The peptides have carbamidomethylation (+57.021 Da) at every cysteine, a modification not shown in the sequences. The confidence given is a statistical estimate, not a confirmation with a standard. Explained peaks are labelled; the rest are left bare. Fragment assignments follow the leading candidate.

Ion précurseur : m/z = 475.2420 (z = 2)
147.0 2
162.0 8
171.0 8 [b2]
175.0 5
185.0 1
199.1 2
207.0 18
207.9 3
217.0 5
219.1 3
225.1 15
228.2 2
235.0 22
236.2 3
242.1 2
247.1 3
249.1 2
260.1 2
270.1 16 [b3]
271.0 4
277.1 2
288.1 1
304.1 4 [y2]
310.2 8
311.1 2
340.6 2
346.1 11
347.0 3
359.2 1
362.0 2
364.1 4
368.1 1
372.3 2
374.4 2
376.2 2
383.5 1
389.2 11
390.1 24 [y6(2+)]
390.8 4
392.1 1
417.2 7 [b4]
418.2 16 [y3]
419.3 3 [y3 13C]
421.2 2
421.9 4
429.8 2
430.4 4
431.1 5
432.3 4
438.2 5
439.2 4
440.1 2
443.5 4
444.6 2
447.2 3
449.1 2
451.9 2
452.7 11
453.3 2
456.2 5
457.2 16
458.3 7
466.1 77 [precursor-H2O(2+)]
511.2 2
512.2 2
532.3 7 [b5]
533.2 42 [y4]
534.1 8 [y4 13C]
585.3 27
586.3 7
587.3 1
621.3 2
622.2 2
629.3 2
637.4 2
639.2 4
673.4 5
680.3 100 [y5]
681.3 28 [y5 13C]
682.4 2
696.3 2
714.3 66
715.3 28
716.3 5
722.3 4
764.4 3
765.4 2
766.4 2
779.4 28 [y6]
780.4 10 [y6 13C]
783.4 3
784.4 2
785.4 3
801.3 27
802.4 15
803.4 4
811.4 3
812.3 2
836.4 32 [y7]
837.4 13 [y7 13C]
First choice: IGVFDNER (99%)
Modified residues: none; Elemental formula: C41H64N12O14; Mass error: +3.1 ppm; Explained intensity: 47%; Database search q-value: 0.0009; Neutral mass: 948.469 Da; Residues whose order the peaks leave open: E7-R8

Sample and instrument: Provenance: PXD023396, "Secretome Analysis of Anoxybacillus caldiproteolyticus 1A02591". Sample from Thermaerobacillus caldiproteolyticus. Sample details: strain: 1A02591; material: culture supernatant (secretome); medium: casein medium (0.3% casein, 0.2% yeast extract, artificial seawater, pH 7.5); time: 12 h growth at 55°C; extract: TCA/acetone precipitated proteins, trypsin digest; genome: JAEILW000000000. Proteins were digested with trypsin. The measurements used LTQ Orbitrap Elite as the mass spectrometer and CID for fragmentation. MS2 resolution: low (0.5 m/z tolerance).